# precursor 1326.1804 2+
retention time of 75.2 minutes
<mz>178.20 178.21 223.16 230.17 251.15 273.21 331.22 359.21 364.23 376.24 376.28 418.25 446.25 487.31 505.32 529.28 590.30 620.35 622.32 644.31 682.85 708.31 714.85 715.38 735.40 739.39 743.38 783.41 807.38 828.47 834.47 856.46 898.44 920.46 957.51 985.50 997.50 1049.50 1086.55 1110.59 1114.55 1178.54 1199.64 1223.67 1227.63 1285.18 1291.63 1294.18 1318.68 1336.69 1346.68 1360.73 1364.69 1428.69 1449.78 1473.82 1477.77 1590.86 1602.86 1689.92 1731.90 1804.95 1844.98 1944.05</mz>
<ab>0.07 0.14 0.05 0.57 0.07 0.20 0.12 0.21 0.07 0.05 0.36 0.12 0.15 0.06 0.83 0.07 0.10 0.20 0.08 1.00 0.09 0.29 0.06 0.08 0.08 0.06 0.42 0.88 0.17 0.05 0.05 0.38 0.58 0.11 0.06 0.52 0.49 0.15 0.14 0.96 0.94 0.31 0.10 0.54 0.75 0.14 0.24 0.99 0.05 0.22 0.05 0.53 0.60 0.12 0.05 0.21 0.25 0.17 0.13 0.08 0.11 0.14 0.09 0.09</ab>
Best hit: [TMT6plex]-ESM[Oxidation]DVLEELHILVDYDEK[TMT6plex]
Assignment confidence: near certain
Not ruled out: n/a
PTMs: a TMT 6/10/11-plex tag on the N-terminus, oxidation on M3 and a TMT 6/10/11-plex tag on K18
Chemical formula: C111[13C]8H189N23[15N]2O40S
Mass error: +0.3 ppm
Explained intensity: 89%
Neutral mass: 2650.346 Da
Stretches of unproven order: M3-D4
Peak labels: 223.16 [LH-28 internal], 230.17 [tag ion], 251.15 [LH internal], 331.22 [a1], 359.21 [b1], 364.23 [LHI internal], 376.28 [y1], 418.25 [a2], 446.25 [b2], 487.31 [y2-18], 505.32 [y2], 529.28 [b3-64], 620.35 [y3], 644.31 [b4-64], 708.31 [b4], 714.85 [b10(2+)], 743.38 [b5-64], 783.41 [y4], 807.38 [b5], 856.46 [b6-64], 898.44 [y5], 920.46 [b6], 985.50 [b7-64], 997.50 [y6], 1049.50 [b7], 1110.59 [y7], 1114.55 [b8-64], 1178.54 [b8], 1223.67 [y8], 1227.63 [b9-64], 1291.63 [b9], 1294.18 [precursor-64(2+)], 1360.73 [y9], 1364.69 [b10-64], 1428.69 [b10], 1473.82 [y10], 1477.77 [b11-64], 1590.86 [b12-64], 1602.86 [y11], 1689.92 [b13-64], 1731.90 [y12], 1804.95 [b14-64], 1844.98 [y13], 1944.05 [y14]

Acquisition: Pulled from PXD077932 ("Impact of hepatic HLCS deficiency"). Organism: Mus musculus. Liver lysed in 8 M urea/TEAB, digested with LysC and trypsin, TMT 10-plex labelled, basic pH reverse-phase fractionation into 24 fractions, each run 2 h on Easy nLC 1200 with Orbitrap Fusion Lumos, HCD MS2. Experimental condition: run type: fraction series; material: liver; genotype: Hlcs floxed; time: 24 h fasted; tmt mix: eGFP-injected control and iCre-injected Hlcs liver knockout; fraction: 18. Proteins were cut into peptides with trypsin. Measured on Orbitrap Fusion Lumos (HCD).